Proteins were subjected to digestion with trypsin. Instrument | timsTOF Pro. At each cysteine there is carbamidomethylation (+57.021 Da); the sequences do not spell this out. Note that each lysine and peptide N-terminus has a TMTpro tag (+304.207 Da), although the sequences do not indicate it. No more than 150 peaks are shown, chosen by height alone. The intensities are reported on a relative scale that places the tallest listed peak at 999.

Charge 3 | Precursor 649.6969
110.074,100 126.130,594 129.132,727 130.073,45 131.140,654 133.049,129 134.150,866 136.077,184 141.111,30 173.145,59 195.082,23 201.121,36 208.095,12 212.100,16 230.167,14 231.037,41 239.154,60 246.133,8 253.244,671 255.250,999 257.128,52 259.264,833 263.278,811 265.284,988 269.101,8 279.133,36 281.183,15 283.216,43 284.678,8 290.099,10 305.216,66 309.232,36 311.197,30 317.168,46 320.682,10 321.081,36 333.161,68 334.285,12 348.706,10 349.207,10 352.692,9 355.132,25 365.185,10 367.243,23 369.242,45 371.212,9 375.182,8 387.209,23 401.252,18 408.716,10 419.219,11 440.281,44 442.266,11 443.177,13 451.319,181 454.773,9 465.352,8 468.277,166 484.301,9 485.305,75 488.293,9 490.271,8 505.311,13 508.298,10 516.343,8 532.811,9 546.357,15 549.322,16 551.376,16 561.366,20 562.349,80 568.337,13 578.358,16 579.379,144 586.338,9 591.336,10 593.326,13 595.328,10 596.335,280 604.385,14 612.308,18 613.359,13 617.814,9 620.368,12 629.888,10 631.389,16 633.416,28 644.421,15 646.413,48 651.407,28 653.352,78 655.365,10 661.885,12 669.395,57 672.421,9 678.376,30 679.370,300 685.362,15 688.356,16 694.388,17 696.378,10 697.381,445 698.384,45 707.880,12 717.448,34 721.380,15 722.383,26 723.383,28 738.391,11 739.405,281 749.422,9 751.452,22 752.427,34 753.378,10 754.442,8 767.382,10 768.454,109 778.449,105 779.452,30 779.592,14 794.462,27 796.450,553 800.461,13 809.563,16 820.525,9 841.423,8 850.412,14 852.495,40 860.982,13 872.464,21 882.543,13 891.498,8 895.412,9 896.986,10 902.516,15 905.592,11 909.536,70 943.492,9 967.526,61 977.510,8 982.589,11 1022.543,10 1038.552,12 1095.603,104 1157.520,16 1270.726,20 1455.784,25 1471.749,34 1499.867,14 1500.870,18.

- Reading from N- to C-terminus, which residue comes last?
  Lysine [K].

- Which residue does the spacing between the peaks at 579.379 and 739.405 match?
  The separation is 160.026, consistent with cysteine (C) with carbamidomethylation at residue mass 160.031.

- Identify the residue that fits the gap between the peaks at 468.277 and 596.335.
  Observed difference: 128.058. Matching residue: glutamine (Q). Residue mass: 128.059.

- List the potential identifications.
  1. YQTVIADICQK (confident)

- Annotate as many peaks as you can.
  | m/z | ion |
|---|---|
| 134.150 | reporter |
| 129.132 | reporter |
| 131.140 | reporter |
| 126.130 | reporter |
| 796.450 | b4 |
| 697.381 | b3 |
| 679.370 | b3-H2O |
| 739.405 | y3 |
| 596.335 | b2 |
| 136.077 | Y immonium |
| 451.319 | y1 |
| 468.277 | b1 |
| 579.379 | y2 |
| 768.454 | a4 |
| 778.449 | b4-H2O |
| 1095.603 | b7 |
| 562.349 | y2-NH3 |
| 909.536 | b5 |
| 305.216 | cleaved tag |
| 967.526 | y5 |
| 669.395 | a3 |
| 698.384 | b3 isotope |
| 440.281 | a1 |
| 852.495 | y4 |
| 779.452 | b4-H2O isotope |
| 722.383 | y3-NH3 |
| 561.366 | y2-H2O |
| 568.337 | a2 |
| 1038.552 | y6 |
| 442.266 | int QTVI |